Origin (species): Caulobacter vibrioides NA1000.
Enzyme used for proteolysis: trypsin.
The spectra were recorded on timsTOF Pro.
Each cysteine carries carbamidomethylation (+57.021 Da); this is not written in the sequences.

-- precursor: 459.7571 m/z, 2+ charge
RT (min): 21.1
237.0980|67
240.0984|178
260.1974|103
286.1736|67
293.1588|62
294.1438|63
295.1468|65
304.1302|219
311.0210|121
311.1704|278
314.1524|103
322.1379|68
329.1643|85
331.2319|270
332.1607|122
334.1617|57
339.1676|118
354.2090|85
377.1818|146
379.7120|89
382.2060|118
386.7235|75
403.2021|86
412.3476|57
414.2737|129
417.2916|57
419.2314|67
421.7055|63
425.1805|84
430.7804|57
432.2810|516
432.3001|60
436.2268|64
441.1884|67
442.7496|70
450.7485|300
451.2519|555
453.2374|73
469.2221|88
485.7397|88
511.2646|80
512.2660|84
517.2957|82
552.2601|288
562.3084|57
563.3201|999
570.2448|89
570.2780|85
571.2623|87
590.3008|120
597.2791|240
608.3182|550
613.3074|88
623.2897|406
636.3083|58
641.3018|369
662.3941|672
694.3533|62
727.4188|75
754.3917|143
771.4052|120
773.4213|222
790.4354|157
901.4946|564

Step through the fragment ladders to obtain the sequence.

In neutral form, the 2+ precursor at m/z 459.7571 has a mass of 917.500 Da.

y ions, from the C-terminus, starting at water plus a proton (19.018):
y2 260.1974: +241.1796 = a gap that fits K + L/I (order open)
y3 331.2319: +71.0345 = A
y4 432.2810: +101.0491 = T
y5 563.3201: +131.0391 = M
y6 662.3941: +99.0740 = V
y7 790.4354: +128.0413 = Q
From the final y ion to the whole peptide (MH+): 128.07 = Q

From these steps alone: QQVMTA[gap 241.1796].

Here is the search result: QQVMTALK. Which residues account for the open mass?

241.1796 = LK (calculated 241.179)
Peptide mass: 917.500 Da (calculated).

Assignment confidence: 0.99
Peak identities: 240.0984 [b2-NH3+] | 260.1974 [y2+] | 286.1736 [int(TAL)] | 304.1302 [int(MTA)] | 314.1524 [int(VMT-H2O)] | 331.2319 [y3+] | 332.1607 [int(VMT)] | 339.1676 [b3-NH3+] | 386.7235 [y7-H2O++] | 403.2021 [int(VMTA)] | 414.2737 [y4-H2O+] | 432.2810 [y4+] | 450.7485 [precursor-H2O++] | 451.2519 [precursor-NH3++] | 469.2221 [b4-H2O+] | 563.3201 [y5+] | 570.2780 [b5-H2O+] | 571.2623 [b5-NH3+] | 641.3018 [b6-H2O+] | 662.3941 [y6+] | 754.3917 [b7-H2O+] | 773.4213 [y7-NH3+] | 790.4354 [y7+]